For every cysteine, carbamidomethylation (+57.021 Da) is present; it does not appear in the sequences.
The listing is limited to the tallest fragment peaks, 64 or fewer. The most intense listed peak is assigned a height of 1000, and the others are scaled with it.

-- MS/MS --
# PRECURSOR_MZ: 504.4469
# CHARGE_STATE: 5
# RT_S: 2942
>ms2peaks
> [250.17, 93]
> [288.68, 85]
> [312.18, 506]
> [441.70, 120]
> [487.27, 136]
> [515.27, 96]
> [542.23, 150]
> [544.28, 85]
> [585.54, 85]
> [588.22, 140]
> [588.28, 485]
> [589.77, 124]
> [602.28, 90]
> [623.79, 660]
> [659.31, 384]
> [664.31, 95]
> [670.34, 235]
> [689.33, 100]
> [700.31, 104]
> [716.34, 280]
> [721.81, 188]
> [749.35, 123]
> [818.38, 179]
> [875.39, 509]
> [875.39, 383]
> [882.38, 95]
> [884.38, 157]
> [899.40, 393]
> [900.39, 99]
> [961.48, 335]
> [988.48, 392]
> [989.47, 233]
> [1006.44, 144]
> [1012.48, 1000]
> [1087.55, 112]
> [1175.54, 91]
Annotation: y2 312.18, y7-NH3++ 441.70, b4 515.27, y4 542.23, b10++ 544.28, y9++ 588.28, b5 602.28, y10++ 623.79, y11++ 659.31, y5 670.34, b6 689.33, y12++ 716.34, b7 818.38, b8 875.39, y7-NH3 882.38, y7 899.40, b9 988.48, y8 1012.48, b10 1087.55, y9 1175.54
Best hit: YLTHSSEGIVNAAYLNDKDDHR
Assignment confidence: 99%
Monoisotopic mass: 2517.1884 Da; Error: +3.8 ppm; Bonds covered: 15 of 21; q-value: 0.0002; Stretches of unproven order: Y1-H4, N16-D17, H21-R22

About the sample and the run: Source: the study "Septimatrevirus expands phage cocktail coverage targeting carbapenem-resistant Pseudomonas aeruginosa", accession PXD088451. Proteolytic enzyme: trypsin. Instrument of acquisition: timsTOF HT.